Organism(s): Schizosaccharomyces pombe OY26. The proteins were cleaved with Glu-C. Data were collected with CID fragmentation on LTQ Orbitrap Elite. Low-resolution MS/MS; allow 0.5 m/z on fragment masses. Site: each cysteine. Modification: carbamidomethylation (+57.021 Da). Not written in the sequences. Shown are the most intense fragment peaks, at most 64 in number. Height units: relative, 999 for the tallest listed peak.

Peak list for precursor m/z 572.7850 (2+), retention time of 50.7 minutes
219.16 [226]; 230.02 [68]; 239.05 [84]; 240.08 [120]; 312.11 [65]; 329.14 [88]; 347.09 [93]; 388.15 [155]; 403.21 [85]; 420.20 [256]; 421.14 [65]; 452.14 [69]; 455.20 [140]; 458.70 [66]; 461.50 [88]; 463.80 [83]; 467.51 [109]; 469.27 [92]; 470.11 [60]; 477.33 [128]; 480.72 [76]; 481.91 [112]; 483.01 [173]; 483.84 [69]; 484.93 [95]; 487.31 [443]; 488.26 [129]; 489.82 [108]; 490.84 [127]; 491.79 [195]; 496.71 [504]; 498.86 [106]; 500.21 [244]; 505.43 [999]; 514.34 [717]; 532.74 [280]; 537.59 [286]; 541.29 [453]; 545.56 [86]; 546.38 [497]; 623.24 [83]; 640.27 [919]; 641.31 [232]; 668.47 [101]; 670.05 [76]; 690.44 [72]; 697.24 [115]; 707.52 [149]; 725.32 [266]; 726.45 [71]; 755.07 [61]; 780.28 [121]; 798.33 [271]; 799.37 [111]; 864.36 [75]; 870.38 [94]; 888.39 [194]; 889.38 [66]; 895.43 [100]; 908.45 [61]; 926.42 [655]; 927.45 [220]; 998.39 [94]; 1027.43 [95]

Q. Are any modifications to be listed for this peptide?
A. No reportable modification.

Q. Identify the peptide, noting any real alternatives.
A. KQYGYGTQTV 99%

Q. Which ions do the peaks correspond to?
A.
| m/z | ion |
|---|---|
| 219.16 | y2 |
| 239.05 | b2-18 |
| 240.08 | b2-17 |
| 329.14 | y3-18 |
| 347.09 | y3 |
| 403.21 | b3-17 |
| 420.20 | b3 |
| 421.14 | b3 isotope |
| 477.33 | b4 |
| 505.43 | y5 |
| 514.34 | b9^2+ |
| 623.24 | b5-17 |
| 640.27 | b5 |
| 641.31 | b5 isotope |
| 697.24 | b6 |
| 725.32 | y7 |
| 726.45 | y7 isotope |
| 780.28 | b7-18 |
| 798.33 | b7 |
| 799.37 | b7 isotope |
| 870.38 | y8-18 |
| 888.39 | y8 |
| 889.38 | y8 isotope |
| 908.45 | b8-18 |
| 926.42 | b8 |
| 927.45 | b8 isotope |
| 998.39 | y9-18 |
| 1027.43 | b9 |

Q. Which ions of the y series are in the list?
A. y2, y3, y5, y7 and y8.

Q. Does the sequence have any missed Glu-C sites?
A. No missed cleavages.